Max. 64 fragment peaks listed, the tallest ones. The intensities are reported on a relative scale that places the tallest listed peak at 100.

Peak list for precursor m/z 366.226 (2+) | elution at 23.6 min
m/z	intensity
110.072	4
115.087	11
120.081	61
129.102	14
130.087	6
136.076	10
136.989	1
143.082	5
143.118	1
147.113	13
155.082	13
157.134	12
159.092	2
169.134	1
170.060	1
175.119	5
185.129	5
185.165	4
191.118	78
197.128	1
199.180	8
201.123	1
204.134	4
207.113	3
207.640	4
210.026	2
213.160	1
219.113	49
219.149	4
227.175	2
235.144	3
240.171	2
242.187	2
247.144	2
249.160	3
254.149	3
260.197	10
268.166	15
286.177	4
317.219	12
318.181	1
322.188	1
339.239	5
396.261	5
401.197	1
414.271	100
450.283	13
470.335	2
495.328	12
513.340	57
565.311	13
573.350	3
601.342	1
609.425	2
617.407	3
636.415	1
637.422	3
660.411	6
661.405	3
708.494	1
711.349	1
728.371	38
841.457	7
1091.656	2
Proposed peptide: AFVPGLK - 99%
Elemental formula: C36H58N8O8; Bond coverage: 6 of 6; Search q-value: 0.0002; Protein's organism: Acanthamoeba castellanii; Order taken from the database: none
Peaks accounted for:
147.113,y1+
260.197,y2+
317.219,y3+
414.271,y4+
207.640,y4++
513.340,y5+
660.411,y6+
219.113,b2+
318.181,b3+
129.102,y1-H2O+
130.087,y1-NH3+
242.187,y2-H2O+
396.261,y4-H2O+
191.118,a2+
155.082,internal PG
169.134,internal VP-CO
197.128,internal VP
219.149,internal FV-CO
247.144,internal FV
254.149,internal VPG
268.166,internal PGL
120.081,imm. F

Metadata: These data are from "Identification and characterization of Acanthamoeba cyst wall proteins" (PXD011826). Source species: Acanthamoeba castellanii str. Neff. Conditions of this sample: strain: Neff; material: purified mature cyst walls. Proteolysis was carried out with trypsin.